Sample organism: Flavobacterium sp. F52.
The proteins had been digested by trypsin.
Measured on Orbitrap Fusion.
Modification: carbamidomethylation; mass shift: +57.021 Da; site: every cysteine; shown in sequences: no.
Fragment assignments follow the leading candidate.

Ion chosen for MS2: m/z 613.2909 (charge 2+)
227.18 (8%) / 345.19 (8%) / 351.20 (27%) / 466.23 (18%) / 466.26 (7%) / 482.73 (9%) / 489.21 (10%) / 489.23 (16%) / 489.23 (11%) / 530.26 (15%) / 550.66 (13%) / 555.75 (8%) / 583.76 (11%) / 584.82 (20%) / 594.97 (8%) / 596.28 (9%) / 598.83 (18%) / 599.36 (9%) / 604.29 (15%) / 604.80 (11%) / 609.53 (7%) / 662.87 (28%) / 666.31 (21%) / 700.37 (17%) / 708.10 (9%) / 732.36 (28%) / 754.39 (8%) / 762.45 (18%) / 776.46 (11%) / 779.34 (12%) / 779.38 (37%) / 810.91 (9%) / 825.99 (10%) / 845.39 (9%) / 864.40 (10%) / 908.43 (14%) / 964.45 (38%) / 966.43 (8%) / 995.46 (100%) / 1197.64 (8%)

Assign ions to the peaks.
351.20 -> y3 +GFK, 466.23 -> y4 +D, 666.31 -> y6 +AE, 779.38 -> y7 +L, 908.43 -> y8 +E, 604.29 -> precursor-H2O^2

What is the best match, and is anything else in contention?
M[+15.9949]VAELAEDGFK 99%

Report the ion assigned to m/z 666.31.
m/z 666.31 is identified as y6, representing the last 6 residues (AEDGFK), charge 1+.

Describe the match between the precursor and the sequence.
Theoretical m/z 613.2921; mass error -2.0 ppm.